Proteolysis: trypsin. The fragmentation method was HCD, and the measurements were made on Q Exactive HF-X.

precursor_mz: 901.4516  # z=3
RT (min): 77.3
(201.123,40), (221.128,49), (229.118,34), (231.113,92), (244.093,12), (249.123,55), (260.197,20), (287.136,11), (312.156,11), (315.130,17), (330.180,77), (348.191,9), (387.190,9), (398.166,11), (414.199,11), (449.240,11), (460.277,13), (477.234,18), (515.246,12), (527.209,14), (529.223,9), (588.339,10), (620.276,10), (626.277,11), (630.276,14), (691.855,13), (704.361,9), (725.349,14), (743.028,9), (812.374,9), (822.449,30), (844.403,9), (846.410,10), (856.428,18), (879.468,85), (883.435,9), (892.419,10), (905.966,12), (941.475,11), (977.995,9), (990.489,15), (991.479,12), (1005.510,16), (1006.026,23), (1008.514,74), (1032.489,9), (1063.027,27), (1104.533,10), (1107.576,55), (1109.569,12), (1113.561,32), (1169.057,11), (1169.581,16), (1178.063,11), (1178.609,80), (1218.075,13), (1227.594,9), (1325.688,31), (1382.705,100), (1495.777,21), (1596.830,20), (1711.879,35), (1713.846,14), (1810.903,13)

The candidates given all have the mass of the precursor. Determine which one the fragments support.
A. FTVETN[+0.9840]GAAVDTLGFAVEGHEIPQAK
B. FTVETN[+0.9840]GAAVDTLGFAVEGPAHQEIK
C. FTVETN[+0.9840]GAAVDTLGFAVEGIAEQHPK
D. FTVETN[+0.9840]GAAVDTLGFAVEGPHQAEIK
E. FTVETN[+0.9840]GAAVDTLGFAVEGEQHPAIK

Pick D, FTVETN[+0.9840]GAAVDTLGFAVEGPHQAEIK. For the b and y ions, the match counts are 25 for A, 26 for B, 25 for C, 28 for D and 26 for E.

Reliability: 98%
Fragment matches:
1382.705: y13
231.113: b2-H2O
879.468: y8
1178.609: y11
330.180: b3-H2O
1008.514: y9
1107.576: y10
249.123: b2
221.128: a2
201.123: int. TV
1711.879: y16
229.118: int. VE
1113.561: y22++
1325.688: y12
822.449: y7
1063.027: y21++
1495.777: y14
260.197: y2
1596.830: y15
856.428: y16++
477.234: b4
315.130: int. N[+0.9840]GAA
1005.510: y20++
1169.581: y23-NH3++
990.489: y9-H2O
460.277: y4
1810.903: y17
691.855: y13++
244.093: int. N[+0.9840]GA
991.479: b10
905.966: y17++
1178.063: y23++
941.475: y18++
449.240: a4
1169.057: y23-H2O++
892.419: b9
1104.533: y22-H2O++
588.339: y5
348.191: b3
387.190: int. AVDT
1227.594: y24++